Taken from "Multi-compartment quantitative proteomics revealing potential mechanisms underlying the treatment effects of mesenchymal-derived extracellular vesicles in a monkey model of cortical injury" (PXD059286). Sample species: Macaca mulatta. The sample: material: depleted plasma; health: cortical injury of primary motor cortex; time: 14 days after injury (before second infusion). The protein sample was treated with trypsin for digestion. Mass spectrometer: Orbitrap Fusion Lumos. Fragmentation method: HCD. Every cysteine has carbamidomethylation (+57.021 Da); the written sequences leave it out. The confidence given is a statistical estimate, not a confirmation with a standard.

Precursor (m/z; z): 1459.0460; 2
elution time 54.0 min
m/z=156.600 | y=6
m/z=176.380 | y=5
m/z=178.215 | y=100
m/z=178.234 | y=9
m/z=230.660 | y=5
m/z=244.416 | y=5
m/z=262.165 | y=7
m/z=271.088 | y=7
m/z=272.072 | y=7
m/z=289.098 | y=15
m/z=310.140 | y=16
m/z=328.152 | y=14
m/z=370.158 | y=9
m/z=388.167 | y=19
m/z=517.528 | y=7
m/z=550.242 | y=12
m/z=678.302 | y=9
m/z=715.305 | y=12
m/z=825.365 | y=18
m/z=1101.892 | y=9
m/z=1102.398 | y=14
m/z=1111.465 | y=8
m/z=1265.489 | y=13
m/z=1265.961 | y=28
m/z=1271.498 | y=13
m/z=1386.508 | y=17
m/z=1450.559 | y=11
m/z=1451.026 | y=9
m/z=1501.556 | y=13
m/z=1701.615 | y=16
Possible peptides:
* QCVPTEPCEDAEDDCGNDFQCGTGR	fairly high, 90%
Formula: C112H169N35O49S4; Bonds covered: 11 of 24; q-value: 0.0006; From protein: Complement component C9 (C9, F7GRY2); Order not fixed by the main ion series: Q1-C2, P4-E6, P7-D10, A11-E12, G16-D18, C21-R25
Annotated peaks:
- b3, 388.167
- y7, 825.365
- y12, 1386.508
- internal PTE-H2O, 310.140
- y15, 1701.615
- b2, 289.098
- y19++ M+1, 1102.398
- internal PTE, 328.152
- y13, 1501.556
- y11, 1271.498
- b6, 715.305
- y5, 550.242
- b3-H2O, 370.158
- y19++, 1101.892
- y6, 678.302
- y10, 1111.465
- b2-NH3, 272.072
- b2-H2O, 271.088